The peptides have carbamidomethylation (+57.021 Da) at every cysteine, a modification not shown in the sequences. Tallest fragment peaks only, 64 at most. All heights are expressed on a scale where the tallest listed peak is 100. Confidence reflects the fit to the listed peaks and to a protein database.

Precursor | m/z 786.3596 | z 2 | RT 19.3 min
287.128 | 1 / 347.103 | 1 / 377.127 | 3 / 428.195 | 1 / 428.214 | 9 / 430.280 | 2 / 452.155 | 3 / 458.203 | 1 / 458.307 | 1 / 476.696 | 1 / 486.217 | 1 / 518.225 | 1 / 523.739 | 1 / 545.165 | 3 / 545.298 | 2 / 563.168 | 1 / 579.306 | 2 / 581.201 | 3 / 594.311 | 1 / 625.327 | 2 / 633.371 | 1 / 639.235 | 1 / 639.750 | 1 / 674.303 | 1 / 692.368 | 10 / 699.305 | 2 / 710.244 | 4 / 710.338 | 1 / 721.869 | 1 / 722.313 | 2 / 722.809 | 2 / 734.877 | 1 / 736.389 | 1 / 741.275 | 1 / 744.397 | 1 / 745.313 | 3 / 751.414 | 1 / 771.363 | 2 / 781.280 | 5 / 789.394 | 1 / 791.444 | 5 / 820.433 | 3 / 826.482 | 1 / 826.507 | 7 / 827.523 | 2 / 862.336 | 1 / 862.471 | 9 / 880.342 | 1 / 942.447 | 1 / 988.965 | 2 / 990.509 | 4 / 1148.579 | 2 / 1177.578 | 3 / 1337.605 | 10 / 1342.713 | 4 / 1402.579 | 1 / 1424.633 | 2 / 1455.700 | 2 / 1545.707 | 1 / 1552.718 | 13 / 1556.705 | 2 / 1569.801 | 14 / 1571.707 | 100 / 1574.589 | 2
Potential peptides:
1. FSCGEEAVFDAALR	almost certain, 99%
Modifications: only the fixed ones | Mass error: -2.5 ppm | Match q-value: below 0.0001 | From protein: Helicase ATP-dependent domain protein (Amuc_1633, B2UM09) | Residues: 627-640 | Species: Akkermansia muciniphila | Measured neutral mass: 1570.705 Da | Order not fixed by the main ion series: A11-R14
What each peak is: {"377.13": "b3-H2O", "430.28": "y4", "452.16": "b4", "545.30": "y5", "581.20": "b5", "692.37": "y6", "710.24": "b6", "781.28": "b7", "791.44": "y7", "862.34": "b8-H2O", "862.47": "y8", "880.34": "b8", "1177.58": "y11", "1337.61": "y12", "1424.63": "y13", "1571.71": "precursor"}

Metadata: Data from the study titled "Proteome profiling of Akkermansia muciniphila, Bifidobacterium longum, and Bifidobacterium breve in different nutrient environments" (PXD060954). Taxon: Akkermansia muciniphila ATCC BAA-835. Sample conditions: strain: ATCC BAA-835; treatment: monoculture; medium: BHI base medium; material: cell pellet; time: 24 h. Digestion: trypsin. The instrument in this experiment was timsTOF Pro.